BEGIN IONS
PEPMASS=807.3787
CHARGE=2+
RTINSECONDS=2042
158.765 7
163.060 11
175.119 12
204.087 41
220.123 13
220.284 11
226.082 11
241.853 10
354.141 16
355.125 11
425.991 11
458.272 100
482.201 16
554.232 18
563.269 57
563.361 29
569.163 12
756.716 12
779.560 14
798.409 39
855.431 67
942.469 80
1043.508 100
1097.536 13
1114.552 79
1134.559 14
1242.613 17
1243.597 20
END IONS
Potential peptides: {"ENQQATSGPNQ[+0.9840]PSVR": "50%", "ENQQATSGPN[+0.9840]QPSVR": "50%"}
Protein match: Y-box-binding protein 3 (YBX3, P16989)
Residues: 312-326
Species: Homo sapiens
Ions assigned under the best match: y4 (458.272), y10 (1043.508), y9 (942.469), y11 (1114.552), y8 (855.431), y7 (798.409), y12 (1242.613), b4-H2O (482.201), b3-H2O (354.141), y11-NH3 (1097.536), y1 (175.119), b2-H2O (226.082), b3-NH3 (355.125)

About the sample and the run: Sample: Homo sapiens. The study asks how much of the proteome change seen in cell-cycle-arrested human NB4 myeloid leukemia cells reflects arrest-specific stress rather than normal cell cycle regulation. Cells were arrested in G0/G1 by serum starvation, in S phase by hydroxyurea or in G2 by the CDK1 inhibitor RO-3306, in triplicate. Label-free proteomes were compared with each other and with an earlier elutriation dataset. Conditions of this sample: strain: NB4; material: cells; medium: RPMI-1640; method: label-free nanoLC-MS/MS, Q Exactive, Top10 HCD. The enzyme used for digestion was trypsin. The fragmentation method was HCD.